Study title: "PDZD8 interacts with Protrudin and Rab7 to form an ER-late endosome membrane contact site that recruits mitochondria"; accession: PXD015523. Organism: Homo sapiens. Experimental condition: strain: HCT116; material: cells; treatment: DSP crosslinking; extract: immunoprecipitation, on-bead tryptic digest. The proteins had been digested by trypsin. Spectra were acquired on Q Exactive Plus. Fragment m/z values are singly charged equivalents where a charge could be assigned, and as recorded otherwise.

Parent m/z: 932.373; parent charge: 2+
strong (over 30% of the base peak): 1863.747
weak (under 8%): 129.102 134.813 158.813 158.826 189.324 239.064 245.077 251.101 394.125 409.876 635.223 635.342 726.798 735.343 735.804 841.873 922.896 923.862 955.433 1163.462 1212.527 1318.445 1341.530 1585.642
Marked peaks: 129.102 y1-H2O, 251.101 a2, 394.125 b3, 726.798 y12-H2O++, 735.343 y6, 735.804 y12++, 923.862 precursor-NH3++, 955.433 y8, 1212.527 y10, 1585.642 y13
Candidate sequences:
1. DYDEEEQGYDSEKEK | good
PTMs: none | Share of listed intensity explained: 16% | Cleavages seen: 5 of 14 | Protein match: Serine/arginine-rich splicing factor 11 (SRSF11, Q05519) | Organism: Homo sapiens | Neutral mass: 1862.731 Da